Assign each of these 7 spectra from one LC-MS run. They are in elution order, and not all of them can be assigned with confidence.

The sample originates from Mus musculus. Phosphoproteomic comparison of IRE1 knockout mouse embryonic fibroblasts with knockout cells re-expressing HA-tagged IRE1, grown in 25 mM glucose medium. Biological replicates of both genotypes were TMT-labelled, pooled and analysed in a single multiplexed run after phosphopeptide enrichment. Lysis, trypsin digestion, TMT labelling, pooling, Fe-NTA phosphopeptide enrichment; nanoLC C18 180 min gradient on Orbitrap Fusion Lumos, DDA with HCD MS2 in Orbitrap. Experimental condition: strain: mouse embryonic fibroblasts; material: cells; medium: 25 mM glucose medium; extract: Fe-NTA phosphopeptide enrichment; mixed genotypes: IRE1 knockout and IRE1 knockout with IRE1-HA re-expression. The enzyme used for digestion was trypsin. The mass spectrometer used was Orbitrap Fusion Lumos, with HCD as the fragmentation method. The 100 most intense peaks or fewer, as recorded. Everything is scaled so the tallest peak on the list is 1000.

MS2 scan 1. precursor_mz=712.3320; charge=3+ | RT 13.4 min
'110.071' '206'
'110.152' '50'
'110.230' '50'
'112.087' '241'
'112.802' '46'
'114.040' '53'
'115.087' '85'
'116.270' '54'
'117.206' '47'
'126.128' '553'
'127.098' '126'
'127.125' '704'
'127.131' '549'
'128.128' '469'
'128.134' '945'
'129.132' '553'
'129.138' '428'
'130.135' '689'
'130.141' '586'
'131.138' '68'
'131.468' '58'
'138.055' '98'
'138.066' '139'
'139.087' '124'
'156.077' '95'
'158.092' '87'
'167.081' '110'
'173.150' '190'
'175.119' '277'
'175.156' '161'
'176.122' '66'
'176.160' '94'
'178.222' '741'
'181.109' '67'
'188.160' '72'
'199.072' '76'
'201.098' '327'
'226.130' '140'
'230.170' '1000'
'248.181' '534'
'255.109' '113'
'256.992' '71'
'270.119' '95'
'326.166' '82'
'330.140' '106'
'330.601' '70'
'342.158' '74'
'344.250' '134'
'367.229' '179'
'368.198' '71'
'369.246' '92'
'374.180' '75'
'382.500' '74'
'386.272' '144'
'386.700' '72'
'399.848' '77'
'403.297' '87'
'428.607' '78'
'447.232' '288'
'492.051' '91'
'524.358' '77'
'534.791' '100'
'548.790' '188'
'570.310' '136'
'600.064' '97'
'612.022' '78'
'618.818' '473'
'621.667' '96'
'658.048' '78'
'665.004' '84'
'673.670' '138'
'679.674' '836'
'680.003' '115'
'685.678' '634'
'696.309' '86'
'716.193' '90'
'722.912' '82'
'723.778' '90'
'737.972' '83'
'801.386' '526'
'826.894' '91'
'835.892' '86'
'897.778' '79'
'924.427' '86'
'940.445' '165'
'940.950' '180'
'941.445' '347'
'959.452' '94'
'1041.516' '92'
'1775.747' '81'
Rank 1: [+229.1629]-HTQENTRAS[+79.9663]PQEGTNR
P(correct): 85%
Also possible: something else 15%
Ions assigned:
110.071: imm H
112.087: imm R-NH3
126.128: reporter
127.125: reporter
127.131: reporter
128.128: reporter
128.134: reporter
129.132: reporter
129.138: reporter
130.135: reporter
130.141: reporter
131.138: reporter
158.092: y1-NH3
175.119: y1
176.122: y1 isotope
230.170: whole tag
367.229: b1
447.232: y4
548.790: b7++
618.818: b9-H3PO4++
679.674: parent-H3PO4+++
680.003: parent-H3PO4+++ isotope
801.386: y7
941.445: y9-H3PO4

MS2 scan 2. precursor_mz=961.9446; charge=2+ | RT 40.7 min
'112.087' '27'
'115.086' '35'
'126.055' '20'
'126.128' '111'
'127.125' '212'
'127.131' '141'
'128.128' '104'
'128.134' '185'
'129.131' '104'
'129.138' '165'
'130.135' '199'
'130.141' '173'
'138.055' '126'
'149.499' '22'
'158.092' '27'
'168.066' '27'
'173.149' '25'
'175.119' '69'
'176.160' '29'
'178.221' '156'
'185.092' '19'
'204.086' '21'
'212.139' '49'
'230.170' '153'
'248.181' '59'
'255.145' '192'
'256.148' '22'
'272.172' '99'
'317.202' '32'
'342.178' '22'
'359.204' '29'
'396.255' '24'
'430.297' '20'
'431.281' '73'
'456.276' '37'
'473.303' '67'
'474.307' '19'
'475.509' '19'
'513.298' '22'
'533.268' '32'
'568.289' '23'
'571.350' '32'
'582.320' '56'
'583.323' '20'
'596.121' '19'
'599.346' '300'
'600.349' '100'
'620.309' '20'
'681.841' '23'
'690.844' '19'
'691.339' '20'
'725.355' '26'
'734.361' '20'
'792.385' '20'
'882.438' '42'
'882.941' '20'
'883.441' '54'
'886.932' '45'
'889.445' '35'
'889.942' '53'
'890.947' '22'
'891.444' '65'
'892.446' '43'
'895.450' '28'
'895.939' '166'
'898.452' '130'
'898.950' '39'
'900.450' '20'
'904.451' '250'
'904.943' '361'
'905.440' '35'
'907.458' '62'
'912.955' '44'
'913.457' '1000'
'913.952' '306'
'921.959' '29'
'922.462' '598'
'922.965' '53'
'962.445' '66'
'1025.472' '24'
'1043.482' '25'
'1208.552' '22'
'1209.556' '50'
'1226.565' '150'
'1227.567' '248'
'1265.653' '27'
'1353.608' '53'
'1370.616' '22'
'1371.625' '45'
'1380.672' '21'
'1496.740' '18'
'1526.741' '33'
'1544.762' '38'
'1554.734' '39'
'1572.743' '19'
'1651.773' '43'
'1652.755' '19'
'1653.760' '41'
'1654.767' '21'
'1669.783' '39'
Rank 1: [+229.1629]-SRGS[+79.9663]PSSYTSASSSPR
P(correct): 99%
Ions assigned:
112.087: imm R-NH3
126.128: reporter
127.125: reporter
127.131: reporter
128.128: reporter
128.134: reporter
129.131: reporter
129.138: reporter
130.135: reporter
130.141: reporter
158.092: y1-NH3
175.119: y1
230.170: whole tag
255.145: y2-NH3
256.148: y2-NH3 isotope
272.172: y2
317.202: b1
342.178: y3-NH3
359.204: y3
456.276: b2-NH3
473.303: b2
474.307: b2 isotope
513.298: b3-NH3
533.268: y5
599.346: b4-H3PO4
600.349: b4-H3PO4 isotope
691.339: y7
792.385: y8
912.955: parent-H3PO4++
1208.552: y12-H2O
1226.565: y12

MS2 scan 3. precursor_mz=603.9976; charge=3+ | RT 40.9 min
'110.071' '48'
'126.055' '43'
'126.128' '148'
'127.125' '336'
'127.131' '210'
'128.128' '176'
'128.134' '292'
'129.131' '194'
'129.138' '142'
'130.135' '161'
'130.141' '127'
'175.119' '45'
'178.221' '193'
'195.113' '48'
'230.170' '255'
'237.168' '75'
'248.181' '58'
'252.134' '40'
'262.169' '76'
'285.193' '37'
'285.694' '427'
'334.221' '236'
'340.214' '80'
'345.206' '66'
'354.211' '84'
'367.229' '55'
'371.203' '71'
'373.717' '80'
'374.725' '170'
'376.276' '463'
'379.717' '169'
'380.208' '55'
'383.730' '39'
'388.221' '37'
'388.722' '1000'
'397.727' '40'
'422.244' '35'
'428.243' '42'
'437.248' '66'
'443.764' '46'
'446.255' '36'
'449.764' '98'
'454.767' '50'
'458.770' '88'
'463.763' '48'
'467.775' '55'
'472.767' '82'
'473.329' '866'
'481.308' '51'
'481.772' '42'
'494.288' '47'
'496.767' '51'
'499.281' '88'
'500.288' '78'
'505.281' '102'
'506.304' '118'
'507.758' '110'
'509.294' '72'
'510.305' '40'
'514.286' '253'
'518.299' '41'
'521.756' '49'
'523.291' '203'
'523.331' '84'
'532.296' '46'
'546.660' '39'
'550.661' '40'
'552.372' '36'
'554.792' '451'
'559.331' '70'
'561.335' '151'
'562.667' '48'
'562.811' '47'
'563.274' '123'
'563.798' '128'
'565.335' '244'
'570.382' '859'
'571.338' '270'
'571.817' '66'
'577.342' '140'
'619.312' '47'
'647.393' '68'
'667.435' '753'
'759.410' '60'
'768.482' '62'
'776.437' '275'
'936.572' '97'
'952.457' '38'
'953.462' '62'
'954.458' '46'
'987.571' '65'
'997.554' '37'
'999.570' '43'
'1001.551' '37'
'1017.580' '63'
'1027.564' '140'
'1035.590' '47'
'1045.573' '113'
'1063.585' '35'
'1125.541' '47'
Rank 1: [+229.1629]-HRPSS[+79.9663]PATPPPK[+229.1629]
P(correct): 85%
Also possible: [+229.1629]-HRPS[+79.9663]SPATPPPK[+229.1629] 15%
Ions assigned, taking the likeliest candidate:
110.071: imm H
126.128: reporter
127.125: reporter
127.131: reporter
128.128: reporter
128.134: reporter
129.131: reporter
129.138: reporter
130.135: reporter
130.141: reporter
195.113: internal-PP
230.170: whole tag
237.168: y2++
262.169: b2++
285.694: y3++
334.221: y4++
345.206: b4-H2O++
354.211: b4++
367.229: b1
376.276: y1
388.722: b5-H3PO4++
437.248: b6-H3PO4++
472.767: b7-H3PO4++
473.329: y2
506.304: b2-NH3
521.756: b7++
523.291: b8-H3PO4++
523.331: b2
552.372: y3-H2O
563.274: b8-H2O++
570.382: y3
571.338: parent-H3PO4+++
571.817: b9-H3PO4++
667.435: y4
768.482: y5
776.437: b5-H3PO4
936.572: y7
953.462: b6-H2O
954.458: b6-H2O isotope
1045.573: b8-H3PO4
1125.541: b8-H2O

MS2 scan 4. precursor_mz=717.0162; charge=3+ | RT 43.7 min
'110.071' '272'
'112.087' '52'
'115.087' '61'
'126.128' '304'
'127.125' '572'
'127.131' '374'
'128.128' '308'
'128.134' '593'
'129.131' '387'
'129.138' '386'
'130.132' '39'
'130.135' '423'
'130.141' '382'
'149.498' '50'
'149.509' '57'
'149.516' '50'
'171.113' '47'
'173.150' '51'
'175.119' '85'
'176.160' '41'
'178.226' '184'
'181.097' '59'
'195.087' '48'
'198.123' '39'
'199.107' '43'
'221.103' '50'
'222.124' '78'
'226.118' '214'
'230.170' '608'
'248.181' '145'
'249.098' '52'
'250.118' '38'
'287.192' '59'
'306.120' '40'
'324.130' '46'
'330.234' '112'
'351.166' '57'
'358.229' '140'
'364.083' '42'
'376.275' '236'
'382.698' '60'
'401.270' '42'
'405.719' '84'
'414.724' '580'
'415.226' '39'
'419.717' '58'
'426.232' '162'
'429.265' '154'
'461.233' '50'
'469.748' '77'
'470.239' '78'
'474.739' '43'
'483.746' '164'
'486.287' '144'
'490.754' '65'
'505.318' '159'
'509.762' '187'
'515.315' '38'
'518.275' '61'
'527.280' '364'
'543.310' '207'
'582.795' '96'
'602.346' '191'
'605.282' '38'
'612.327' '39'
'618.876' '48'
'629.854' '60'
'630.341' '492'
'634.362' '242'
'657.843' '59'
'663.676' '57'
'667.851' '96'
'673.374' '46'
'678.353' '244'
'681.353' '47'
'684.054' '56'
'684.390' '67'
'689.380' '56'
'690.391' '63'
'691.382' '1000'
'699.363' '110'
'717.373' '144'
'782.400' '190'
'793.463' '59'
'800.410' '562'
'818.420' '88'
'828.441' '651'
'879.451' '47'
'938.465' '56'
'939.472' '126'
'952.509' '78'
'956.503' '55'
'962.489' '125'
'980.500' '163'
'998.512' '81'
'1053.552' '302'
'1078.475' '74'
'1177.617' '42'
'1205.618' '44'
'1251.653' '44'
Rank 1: [+229.1629]-GAAGGSST[+79.9663]PTPQHGEEK[+229.1629]
P(correct): 85%
Also possible: [+229.1629]-GAAGGSSTPT[+79.9663]PQHGEEK[+229.1629] 10%
Ions assigned, taking the likeliest candidate:
110.071: imm H
126.128: reporter
127.125: reporter
127.131: reporter
128.128: reporter
128.134: reporter
129.131: reporter
129.138: reporter
130.132: reporter
130.135: reporter
130.141: reporter
171.113: internal-PT-CO
181.097: internal-PT-H2O
195.087: internal-HG
198.123: internal-PQ-CO
199.107: internal-PT
226.118: internal-PQ
230.170: whole tag
287.192: b1
306.120: internal-HGE-H2O
324.130: internal-HGE
330.234: a2
358.229: b2
376.275: y1
401.270: a3
405.719: y5-H2O++
414.724: y5++
415.226: y5++ isotope
429.265: b3
469.748: y6-H2O++
470.239: y6-NH3++
486.287: b4
505.318: y2
515.315: a5
518.275: y7-H2O++
527.280: y7++
543.310: b5
602.346: a6
612.327: b6-H2O
630.341: b6
634.362: y3
667.851: y10-H3PO4++
673.374: y4-H2O
691.382: y4
699.363: b7-H2O
800.410: b8-H3PO4
828.441: y5
939.472: y6-NH3
956.503: y6
998.512: b10-H3PO4
1053.552: y7
1078.475: b10-H2O
1251.653: y9

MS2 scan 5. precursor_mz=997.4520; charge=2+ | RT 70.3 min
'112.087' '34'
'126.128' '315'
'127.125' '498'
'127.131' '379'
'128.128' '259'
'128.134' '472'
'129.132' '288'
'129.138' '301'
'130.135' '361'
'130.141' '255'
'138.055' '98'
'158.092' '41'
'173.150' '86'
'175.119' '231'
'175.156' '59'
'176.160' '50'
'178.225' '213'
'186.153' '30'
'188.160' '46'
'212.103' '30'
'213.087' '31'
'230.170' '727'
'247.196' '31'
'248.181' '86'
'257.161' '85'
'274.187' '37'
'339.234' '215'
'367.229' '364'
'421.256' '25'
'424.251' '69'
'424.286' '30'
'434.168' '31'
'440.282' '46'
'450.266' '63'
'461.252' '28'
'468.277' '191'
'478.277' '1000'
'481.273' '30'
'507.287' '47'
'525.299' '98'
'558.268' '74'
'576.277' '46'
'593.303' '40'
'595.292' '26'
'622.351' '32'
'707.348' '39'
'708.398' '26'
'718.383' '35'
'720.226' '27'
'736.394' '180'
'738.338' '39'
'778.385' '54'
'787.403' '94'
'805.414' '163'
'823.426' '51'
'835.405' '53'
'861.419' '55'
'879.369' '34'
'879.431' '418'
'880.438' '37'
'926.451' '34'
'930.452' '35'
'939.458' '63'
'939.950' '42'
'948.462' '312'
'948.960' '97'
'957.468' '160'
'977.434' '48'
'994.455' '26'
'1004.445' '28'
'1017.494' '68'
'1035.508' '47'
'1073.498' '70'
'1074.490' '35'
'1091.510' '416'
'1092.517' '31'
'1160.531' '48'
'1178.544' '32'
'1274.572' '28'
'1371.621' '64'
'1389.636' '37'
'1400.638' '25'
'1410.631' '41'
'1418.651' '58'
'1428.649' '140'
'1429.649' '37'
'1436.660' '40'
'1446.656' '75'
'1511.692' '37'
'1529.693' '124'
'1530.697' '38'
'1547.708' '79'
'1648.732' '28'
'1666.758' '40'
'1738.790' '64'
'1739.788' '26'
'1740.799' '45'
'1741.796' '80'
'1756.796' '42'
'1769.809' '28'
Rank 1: [+229.1629]-HTGPNS[+79.9663]PDTANDGFVR
P(correct): 99%
Ions assigned:
112.087: imm R-NH3
126.128: reporter
127.125: reporter
127.131: reporter
128.128: reporter
128.134: reporter
129.132: reporter
129.138: reporter
130.135: reporter
130.141: reporter
158.092: y1-NH3
175.119: y1
212.103: internal-PN
213.087: internal-PD
230.170: whole tag
257.161: y2-NH3
274.187: y2
339.234: a1
367.229: b1
421.256: y3
434.168: internal-NDGF
440.282: a2
450.266: b2-H2O
461.252: y4-NH3
468.277: b2
478.277: y4
507.287: b3-H2O
525.299: b3
576.277: y5-NH3
593.303: y5
595.292: b10-H3PO4++
622.351: b4
707.348: y6
708.398: a5
718.383: b5-H2O
736.394: b5
738.338: b13-H3PO4++
778.385: y7
805.414: b6-H3PO4
861.419: y8-H2O
879.431: y8
880.438: y8 isotope
948.462: parent-H3PO4++
948.960: parent-H3PO4++ isotope
977.434: y9-NH3
994.455: y9
1017.494: b8-H3PO4
1073.498: y10-H2O
1091.510: y10
1092.517: y10 isotope
1160.531: y11-H3PO4
1274.572: y12-H3PO4
1371.621: y13-H3PO4
1418.651: b12-H3PO4
1428.649: y14-H3PO4
1429.649: y14-H3PO4 isotope
1529.693: y15-H3PO4
1530.697: y15-H3PO4 isotope

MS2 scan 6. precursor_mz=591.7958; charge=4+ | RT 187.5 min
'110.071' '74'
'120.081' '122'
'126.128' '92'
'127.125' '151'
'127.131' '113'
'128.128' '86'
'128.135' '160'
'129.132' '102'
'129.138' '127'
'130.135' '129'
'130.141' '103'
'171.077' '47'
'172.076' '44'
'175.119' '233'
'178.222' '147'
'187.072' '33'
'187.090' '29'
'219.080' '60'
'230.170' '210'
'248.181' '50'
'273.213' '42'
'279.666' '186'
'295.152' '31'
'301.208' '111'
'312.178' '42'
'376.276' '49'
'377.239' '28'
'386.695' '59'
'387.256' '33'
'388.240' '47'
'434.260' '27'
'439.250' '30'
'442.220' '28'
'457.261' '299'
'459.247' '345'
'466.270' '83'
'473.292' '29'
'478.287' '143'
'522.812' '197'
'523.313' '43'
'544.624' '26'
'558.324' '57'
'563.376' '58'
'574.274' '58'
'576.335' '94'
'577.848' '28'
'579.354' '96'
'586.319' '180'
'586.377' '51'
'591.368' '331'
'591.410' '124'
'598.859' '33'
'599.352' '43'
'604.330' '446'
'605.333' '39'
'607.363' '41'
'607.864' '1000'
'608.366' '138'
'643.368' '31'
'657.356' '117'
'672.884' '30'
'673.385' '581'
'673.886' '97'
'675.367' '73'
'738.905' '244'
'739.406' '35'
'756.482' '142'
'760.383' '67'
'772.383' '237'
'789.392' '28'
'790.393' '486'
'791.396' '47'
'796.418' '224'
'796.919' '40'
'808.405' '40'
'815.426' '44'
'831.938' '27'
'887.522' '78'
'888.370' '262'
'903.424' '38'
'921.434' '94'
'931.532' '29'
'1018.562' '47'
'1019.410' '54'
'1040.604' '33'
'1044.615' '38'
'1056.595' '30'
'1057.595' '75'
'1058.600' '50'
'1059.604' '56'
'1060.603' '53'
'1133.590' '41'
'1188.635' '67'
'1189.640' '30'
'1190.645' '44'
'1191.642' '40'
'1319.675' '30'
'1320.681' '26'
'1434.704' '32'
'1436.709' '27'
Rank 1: [+229.1629]-ASS[+79.9663]FADMMGILK[+229.1629]DFHR
P(correct): 95%
Ions assigned:
110.071: imm H
120.081: imm F
126.128: reporter
127.125: reporter
127.131: reporter
128.128: reporter
128.135: reporter
129.132: reporter
129.138: reporter
130.135: reporter
130.141: reporter
175.119: y1
187.072: internal-AD
230.170: whole tag
273.213: a1
295.152: y2-NH3
301.208: b1
312.178: y2
388.240: b2
442.220: y3-NH3
457.261: b3-H3PO4
459.247: y3
466.270: y5++
473.292: internal-K[+229.1629]D
522.812: y6++
523.313: y6++ isotope
574.274: y4
579.354: y7++
586.377: internal-LK[+229.1629]D
598.859: y8-H2O++
599.352: y8-NH3++
604.330: b4-H3PO4
605.333: b4-H3PO4 isotope
607.864: y8++
608.366: y8++ isotope
673.385: y9++
673.886: y9++ isotope
675.367: b5-H3PO4
738.905: y10++
739.406: y10++ isotope
790.393: b6-H3PO4
791.396: b6-H3PO4 isotope
796.418: y11++
796.919: y11++ isotope
831.938: y12++
888.370: b6
921.434: b7-H3PO4
931.532: y5
1019.410: b7
1044.615: y6

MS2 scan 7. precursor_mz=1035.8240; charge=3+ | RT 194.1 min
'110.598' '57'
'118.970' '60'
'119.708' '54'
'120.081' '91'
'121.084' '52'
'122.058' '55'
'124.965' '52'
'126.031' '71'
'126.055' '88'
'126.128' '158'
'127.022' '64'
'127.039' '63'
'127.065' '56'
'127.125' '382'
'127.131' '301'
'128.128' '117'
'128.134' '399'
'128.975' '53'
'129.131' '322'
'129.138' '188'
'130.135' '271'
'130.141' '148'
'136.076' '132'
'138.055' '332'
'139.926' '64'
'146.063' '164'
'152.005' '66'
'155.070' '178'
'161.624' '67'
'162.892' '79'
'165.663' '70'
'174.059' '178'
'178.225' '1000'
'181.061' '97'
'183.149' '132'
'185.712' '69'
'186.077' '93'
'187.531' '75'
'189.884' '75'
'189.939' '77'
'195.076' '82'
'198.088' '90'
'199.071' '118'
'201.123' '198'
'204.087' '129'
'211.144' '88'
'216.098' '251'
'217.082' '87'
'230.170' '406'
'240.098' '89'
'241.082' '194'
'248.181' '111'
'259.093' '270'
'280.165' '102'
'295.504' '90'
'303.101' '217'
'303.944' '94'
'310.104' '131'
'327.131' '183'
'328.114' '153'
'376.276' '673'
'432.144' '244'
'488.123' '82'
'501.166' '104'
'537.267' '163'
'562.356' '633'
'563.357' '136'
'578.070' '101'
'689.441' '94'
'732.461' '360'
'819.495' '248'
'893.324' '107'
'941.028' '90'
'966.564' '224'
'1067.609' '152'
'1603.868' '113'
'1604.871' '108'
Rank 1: [+42.0106]-MEESQSDISLELPLS[+79.9663]QETFSGLWK[+229.1629]
P(correct): 40%
Also possible: [+42.0106]-MEESQSDIS[+79.9663]LELPLSQETFSGLWK[+229.1629] 15%; [+42.0106]-MEES[+79.9663]QSDISLELPLSQETFSGLWK[+229.1629] 15%; [+42.0106]-MEESQS[+79.9663]DISLELPLSQETFSGLWK[+229.1629] 15%
Ions assigned, taking the likeliest candidate:
120.081: imm F
126.128: reporter
127.125: reporter
127.131: reporter
128.128: reporter
128.134: reporter
129.131: reporter
129.138: reporter
130.135: reporter
130.141: reporter
146.063: a1
174.059: b1
230.170: whole tag
303.101: b2
376.276: y1
432.144: b3
501.166: b4-H2O
562.356: y2
563.357: y2 isotope
732.461: y4
819.495: y5
966.564: y6
1067.609: y7
1603.868: y12-H3PO4
1604.871: y12-H3PO4 isotope